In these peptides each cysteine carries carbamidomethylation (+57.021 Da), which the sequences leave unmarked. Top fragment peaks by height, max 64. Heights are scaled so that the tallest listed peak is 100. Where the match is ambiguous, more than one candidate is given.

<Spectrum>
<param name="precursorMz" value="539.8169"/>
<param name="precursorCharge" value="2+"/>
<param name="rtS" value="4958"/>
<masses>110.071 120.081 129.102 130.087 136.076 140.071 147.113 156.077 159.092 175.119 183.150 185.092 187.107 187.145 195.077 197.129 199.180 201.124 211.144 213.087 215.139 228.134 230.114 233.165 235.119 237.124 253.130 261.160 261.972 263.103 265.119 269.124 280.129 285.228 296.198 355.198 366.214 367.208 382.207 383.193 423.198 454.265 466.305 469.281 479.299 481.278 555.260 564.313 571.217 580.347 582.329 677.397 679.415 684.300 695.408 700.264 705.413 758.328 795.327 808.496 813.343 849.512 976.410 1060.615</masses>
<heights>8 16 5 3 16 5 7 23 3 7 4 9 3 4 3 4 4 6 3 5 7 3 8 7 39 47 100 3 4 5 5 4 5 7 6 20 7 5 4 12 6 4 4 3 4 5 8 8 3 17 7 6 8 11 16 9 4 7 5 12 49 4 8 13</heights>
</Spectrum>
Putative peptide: QTGLVTLLPH
Confidence in the match: very strong
Runners-up: none
Mods: none; Molecular formula: C49H83N13O14; Error: +0.9 ppm; Share of listed intensity explained: 43%; Cleavages seen: 7 of 9; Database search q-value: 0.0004; Neutral mass: 1077.619 Da; Specificity: one end was not made by the enzyme; Order taken from the database: Q1-T2, G3-L4
Matched peaks:
mz,ion
156.077,y1 +H
253.130,y2 +P
366.214,y3 +L
479.299,y4 +L
580.347,y5 +T
679.415,y6 +V
849.512,y8 +GL
230.114,b2 +QT
235.119,y2-H2O
213.087,b2-NH3
269.124,b3-H2O
382.207,b4-H2O
383.193,b4-NH3
481.278,b5-H2O
582.329,b6-H2O
695.408,b7-H2O
808.496,b8-H2O
110.071,imm(H)

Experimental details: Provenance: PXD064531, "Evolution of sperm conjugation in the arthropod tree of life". Conditions of this sample: organism: Cuerna striata; material: spermatostyles (pooled from several males); extract: SDS-PAGE gel slice, in-gel tryptic digest; fraction: gel slice 2. Peptides were generated by digestion with trypsin. The instrument in this experiment was Orbitrap Fusion Lumos.